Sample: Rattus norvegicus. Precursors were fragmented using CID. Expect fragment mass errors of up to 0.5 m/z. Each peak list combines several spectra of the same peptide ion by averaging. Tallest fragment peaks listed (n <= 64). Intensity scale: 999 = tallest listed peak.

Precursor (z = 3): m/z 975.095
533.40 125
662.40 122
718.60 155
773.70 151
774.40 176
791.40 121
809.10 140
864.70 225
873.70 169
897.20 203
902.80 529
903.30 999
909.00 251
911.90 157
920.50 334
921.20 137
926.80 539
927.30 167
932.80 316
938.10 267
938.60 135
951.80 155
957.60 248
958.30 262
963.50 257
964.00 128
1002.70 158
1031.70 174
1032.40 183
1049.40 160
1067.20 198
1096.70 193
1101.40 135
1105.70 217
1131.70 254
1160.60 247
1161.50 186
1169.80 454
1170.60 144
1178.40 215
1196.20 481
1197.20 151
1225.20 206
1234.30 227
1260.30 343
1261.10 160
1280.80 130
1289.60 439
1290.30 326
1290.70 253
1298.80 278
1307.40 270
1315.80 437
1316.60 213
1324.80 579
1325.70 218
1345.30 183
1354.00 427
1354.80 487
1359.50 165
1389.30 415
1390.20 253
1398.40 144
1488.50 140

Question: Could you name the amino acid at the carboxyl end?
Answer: That is lysine (K).

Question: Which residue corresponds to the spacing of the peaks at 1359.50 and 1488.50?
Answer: The gap equals 129.00 and corresponds to glutamate (E), which has a residue mass of 129.04.

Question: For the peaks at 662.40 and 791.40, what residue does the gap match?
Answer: They sit 129.00 apart, and that matches glutamate (E) (residue mass 129.04).

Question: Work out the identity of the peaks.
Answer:
* 533.40 = y4
* 662.40 = y5 +E
* 791.40 = y6 +E
* 920.50 = y7 +E
* 1049.40 = y8 +E
* 1178.40 = y9 +E
* 1307.40 = y10 +E
* 718.60 = y11^2+ +K
* 911.90 = y14^2+ +EEE
* 1105.70 = y17^2+ +EEE
* 1169.80 = y18^2+ +K
* 1234.30 = y19^2+ +E
* 1298.80 = y20^2+ +E
* 909.00 = y21^3+ +Q
* 1101.40 = b9
* 1359.50 = b11 +EE
* 1488.50 = b12 +E
* 809.10 = b13^2+ +K
* 873.70 = b14^2+ +E
* 938.10 = b15^2+ +E
* 1002.70 = b16^2+ +E
* 1067.20 = b17^2+ +E
* 1131.70 = b18^2+ +E
* 1196.20 = b19^2+ +E
* 1260.30 = b20^2+ +K
* 1324.80 = b21^2+ +E
* 1389.30 = b22^2+ +E
* 926.80 = b22^3+
* 1315.80 = b21-H2O^2+
* 1160.60 = y18-H2O^2+ or y9-H2O

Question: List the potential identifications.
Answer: AKQEEKEEEEEEKEEEEEEKEEK - 99%

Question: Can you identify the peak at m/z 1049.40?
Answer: The peak at m/z 1049.40 is the ion y8, which here means the last 8 residues (EEEEKEEK), charge 1+.

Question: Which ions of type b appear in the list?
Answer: b9, b11, b12, b13, b14, b15, b16, b17, b18, b19, b20, b21 and b22.

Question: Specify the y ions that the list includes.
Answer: y4, y5, y6, y7, y8, y9, y10, y11, y14, y17, y18, y19, y20 and y21.

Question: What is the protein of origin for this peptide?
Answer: Chromogranin-A (Chga, P10354), residues 228 to 250.